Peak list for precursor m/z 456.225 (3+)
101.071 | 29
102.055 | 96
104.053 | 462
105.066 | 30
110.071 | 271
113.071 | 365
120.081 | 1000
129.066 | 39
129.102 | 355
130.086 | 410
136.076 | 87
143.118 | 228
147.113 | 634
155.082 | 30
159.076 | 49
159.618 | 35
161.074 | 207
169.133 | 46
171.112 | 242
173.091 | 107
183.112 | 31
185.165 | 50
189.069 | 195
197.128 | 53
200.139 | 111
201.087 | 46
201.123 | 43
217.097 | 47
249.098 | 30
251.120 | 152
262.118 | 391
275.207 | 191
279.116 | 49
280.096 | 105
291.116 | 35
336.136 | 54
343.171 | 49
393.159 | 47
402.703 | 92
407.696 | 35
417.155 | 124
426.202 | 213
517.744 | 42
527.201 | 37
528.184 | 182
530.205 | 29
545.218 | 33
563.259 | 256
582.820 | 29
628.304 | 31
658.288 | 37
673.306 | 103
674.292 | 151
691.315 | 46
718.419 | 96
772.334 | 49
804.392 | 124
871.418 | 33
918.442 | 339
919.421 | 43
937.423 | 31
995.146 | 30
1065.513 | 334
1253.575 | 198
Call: LGMFNIQHC[Trioxidation]KK [90%]
Theoretical neutral mass: 1365.6533 Da | Share of listed intensity explained: 75% | Protein match: Alpha-1-antitrypsin (SERPINA1, P01009) | Residues: 248-258
Assigned peaks: [(101.071, "immonium Q"), (104.053, "immonium M"), (110.071, "immonium H"), (120.081, "immonium F"), (129.102, "y1-H2O"), (130.086, "y1-NH3"), (143.118, "a2"), (147.113, "y1"), (161.074, "internal-GM-CO"), (171.112, "b2"), (189.069, "internal-GM"), (251.120, "internal-MF-CO"), (262.118, "internal-FN"), (275.207, "y2"), (279.116, "internal-MF"), (280.096, "internal-C[Trioxidation]K"), (336.136, "internal-GMF"), (393.159, "internal-MFN"), (402.703, "y6++"), (417.155, "internal-HC[Trioxidation]K"), (426.202, "y3"), (530.205, "internal-IQHC[Trioxidation]"), (563.259, "b5"), (674.292, "y5-NH3"), (691.315, "y5"), (918.442, "y7"), (1065.513, "y8"), (1253.575, "y10")]

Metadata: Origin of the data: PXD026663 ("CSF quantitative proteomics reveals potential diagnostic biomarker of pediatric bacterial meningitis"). The sample analysed here came from Homo sapiens. Sample conditions: material: cerebrospinal fluid. Digestion: trypsin. Measurements were performed with Q Exactive as the instrument. These are deconvoluted peaks, so an ion of higher charge, the precursor included, can appear at its 1+ m/z.